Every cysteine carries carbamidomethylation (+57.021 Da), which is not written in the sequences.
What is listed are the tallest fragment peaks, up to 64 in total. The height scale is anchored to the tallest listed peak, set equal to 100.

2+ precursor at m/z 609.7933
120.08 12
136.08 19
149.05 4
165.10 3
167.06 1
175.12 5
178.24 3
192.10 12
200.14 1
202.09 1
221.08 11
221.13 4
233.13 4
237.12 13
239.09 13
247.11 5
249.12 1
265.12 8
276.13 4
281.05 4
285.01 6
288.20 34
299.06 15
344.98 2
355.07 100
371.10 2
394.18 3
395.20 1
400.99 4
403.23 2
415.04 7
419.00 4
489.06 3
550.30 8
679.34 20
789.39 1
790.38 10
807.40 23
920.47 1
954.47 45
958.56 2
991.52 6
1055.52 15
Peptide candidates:
1. YTFQEFDIR (almost certain, 99%)
Elemental formula: C57H79N13O17 | Theoretical neutral mass: 1217.5717 Da | Bond coverage: 8 of 8 | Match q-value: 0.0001 | Source protein: Acylphosphatase (LOC113505241, A0A7E5WS99) | Position in protein: 110-118
Explained peaks: 120.08 is imm(F); 136.08 is imm(Y); 175.12 is y1; 221.13 is int TF-CO; 237.12 is a2; 247.11 is b2-H2O; 249.12 is int TF; 265.12 is b2; 276.13 is int FQ; 288.20 is y2; 394.18 is b3-H2O; 395.20 is y6-H2O++; 403.23 is y3; 550.30 is y4; 679.34 is y5; 789.39 is y6-H2O; 790.38 is y6-NH3; 807.40 is y6; 954.47 is y7; 1055.52 is y8

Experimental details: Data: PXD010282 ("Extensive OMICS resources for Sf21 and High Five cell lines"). The study covers Spodoptera frugiperda and Trichoplusia ni. Proteins were cut into peptides with trypsin. Fragment peaks have been charge-reduced to 1+ wherever their charge could be determined.